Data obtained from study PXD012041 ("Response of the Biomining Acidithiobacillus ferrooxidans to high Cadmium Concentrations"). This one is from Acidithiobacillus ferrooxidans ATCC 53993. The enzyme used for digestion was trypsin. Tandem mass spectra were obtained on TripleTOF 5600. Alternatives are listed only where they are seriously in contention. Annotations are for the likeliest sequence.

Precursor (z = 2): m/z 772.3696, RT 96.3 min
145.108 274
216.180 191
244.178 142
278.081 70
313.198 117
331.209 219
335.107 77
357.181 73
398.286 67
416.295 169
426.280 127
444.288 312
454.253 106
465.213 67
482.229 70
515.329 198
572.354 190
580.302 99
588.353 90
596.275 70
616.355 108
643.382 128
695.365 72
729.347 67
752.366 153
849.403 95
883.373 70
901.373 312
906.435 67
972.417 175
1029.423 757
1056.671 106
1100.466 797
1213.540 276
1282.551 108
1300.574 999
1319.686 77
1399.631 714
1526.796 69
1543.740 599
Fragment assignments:
482.229 y4
596.275 y6
752.366 y8
901.373 y9
972.417 y10
1029.423 y11
1100.466 y12
1213.540 y13
1300.574 y14
244.178 b1
331.209 b2
444.288 b3
515.329 b4
572.354 b5
643.382 b6
849.403 b8
465.213 y4-NH3
1282.551 y14-H2O
313.198 b2-H2O
426.280 b3-H2O
216.180 a1
416.295 a3
1543.740 parent
145.108 cleaved tag
Putative IDs:
* (+144.10)-VSLAGAC(+45.99)GVGGYGSR (confident)
Formula: C61[13C]3H106N19[15N]O20S2
Calculated monoisotopic mass: 1542.7405 Da
Intensity explained: 77%
Bonds covered: 10 of 14
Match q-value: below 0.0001
Stretches of unproven order: Y12-R15